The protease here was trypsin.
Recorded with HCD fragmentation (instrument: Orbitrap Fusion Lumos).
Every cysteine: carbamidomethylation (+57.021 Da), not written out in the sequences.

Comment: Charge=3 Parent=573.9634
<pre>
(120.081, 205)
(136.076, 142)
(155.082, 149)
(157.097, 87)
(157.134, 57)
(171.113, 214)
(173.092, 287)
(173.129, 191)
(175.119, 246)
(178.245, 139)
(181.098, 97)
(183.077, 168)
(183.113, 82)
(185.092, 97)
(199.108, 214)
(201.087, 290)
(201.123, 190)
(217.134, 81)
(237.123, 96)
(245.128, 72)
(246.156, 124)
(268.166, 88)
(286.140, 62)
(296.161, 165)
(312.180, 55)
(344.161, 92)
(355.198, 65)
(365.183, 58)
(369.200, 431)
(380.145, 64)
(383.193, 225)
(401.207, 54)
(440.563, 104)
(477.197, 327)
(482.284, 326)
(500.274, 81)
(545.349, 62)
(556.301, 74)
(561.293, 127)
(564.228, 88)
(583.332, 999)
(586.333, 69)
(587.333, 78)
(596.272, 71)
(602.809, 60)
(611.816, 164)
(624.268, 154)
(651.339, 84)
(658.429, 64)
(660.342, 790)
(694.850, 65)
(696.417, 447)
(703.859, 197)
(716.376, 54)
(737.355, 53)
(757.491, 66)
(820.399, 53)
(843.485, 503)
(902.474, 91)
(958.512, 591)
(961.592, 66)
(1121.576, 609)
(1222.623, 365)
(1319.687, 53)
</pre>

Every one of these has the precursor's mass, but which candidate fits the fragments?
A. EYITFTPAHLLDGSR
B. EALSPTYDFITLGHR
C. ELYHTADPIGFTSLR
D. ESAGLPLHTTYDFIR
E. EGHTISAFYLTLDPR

Option: B; peptide: EALSPTYDFITLGHR.

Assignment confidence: 0.99
Labelled peaks: 120.081 [imm(F)], 136.076 [imm(Y)], 157.097 [int. SP-CO], 171.113 [int. LG], 173.092 [a2], 173.129 [int. LS-CO], 175.119 [y1], 181.098 [int. PT-H2O], 183.077 [b2-H2O], 183.113 [int. LS-H2O], 185.092 [int. SP], 199.108 [int. PT], 201.087 [b2], 201.123 [int. LS], 286.140 [int. SPT], 296.161 [b3-H2O], 312.180 [y2], 369.200 [y3], 380.145 [int. TYD], 383.193 [b4-H2O], 401.207 [b4], 477.197 [int. PTYD], 482.284 [y4], 561.293 [y9²⁺], 583.332 [y5], 602.809 [y10-H2O²⁺], 611.816 [y10²⁺], 624.268 [int. PTYDF], 651.339 [y11-H2O²⁺], 660.342 [y11²⁺], 694.850 [y12-H2O²⁺], 696.417 [y6], 703.859 [y12²⁺], 737.355 [int. PTYDFI], 843.485 [y7], 958.512 [y8], 1121.576 [y9], 1222.623 [y10], 1319.687 [y11]